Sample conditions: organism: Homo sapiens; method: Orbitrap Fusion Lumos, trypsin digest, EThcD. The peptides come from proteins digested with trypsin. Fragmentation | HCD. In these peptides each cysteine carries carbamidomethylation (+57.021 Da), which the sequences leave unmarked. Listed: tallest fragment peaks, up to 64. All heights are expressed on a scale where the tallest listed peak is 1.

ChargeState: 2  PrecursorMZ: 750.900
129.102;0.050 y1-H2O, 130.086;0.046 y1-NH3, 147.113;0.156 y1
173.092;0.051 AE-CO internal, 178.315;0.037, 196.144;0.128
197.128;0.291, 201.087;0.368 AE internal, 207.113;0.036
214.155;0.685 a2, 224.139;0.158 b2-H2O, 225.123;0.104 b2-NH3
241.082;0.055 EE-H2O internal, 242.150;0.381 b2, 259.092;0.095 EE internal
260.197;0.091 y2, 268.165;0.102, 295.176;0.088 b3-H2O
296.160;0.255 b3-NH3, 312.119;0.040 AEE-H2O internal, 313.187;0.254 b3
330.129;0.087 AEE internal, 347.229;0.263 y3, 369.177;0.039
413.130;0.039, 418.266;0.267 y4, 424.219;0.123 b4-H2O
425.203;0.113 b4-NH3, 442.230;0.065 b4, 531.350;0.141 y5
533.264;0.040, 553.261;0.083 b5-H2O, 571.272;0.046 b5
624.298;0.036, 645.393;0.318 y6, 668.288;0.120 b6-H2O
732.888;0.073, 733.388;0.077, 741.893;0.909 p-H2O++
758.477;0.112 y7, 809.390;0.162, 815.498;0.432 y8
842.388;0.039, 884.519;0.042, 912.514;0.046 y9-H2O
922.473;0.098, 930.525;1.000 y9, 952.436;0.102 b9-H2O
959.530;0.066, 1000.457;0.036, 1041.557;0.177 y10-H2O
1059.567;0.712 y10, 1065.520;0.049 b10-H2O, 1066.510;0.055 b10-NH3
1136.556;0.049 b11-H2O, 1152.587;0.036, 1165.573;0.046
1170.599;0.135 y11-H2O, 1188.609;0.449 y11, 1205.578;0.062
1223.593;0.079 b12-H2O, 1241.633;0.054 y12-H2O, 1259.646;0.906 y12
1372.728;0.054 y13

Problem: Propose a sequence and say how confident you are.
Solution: QLAEEN[Deamidated]GINLASIK (prob. 0.99)

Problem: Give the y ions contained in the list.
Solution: y1, y2, y3, y4, y5, y6, y7, y8, y9, y10, y11, y12 and y13.

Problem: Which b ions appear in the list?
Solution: b2, b3, b4 and b5.